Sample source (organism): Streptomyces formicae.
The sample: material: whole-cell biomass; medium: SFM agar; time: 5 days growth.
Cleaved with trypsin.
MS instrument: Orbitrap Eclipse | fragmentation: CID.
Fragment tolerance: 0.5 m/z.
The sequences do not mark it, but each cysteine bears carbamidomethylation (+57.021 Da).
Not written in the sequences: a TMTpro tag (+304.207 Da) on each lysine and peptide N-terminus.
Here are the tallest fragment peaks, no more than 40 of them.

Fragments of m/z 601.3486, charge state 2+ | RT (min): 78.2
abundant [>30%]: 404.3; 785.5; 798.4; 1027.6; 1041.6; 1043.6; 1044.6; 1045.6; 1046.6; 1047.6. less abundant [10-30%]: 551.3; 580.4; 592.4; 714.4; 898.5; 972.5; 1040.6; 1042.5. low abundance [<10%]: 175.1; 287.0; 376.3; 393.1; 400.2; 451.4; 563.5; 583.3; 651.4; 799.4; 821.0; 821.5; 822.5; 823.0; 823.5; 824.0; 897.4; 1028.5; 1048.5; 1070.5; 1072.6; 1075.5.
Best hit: VFYALER (confidence 0.99)
Formula: C51[13C]7H89N11[15N]2O14
Precursor error: -0.1 ppm
Matched intensity: 36%
Bond coverage: 6 of 6
Protein: Ribosomal silencing factor RsfS (rsfS, A0A291Q8A2)
Taxon: Streptomyces formicae
Measured neutral mass: 1200.683 Da
Residues whose order the peaks leave open: none
Identified fragments: 175.1 -> y1 +R; 651.4 -> y5; 798.4 -> y6 +F; 404.3 -> b1 +V; 551.3 -> b2 +F; 714.4 -> b3 +Y; 785.5 -> b4 +A; 898.5 -> b5 +L; 1027.6 -> b6 +E; 400.2 -> y3-NH3; 376.3 -> a1; 592.4 -> prec-H2O++; 799.4 -> y6 M+1; 1028.5 -> b6 M+1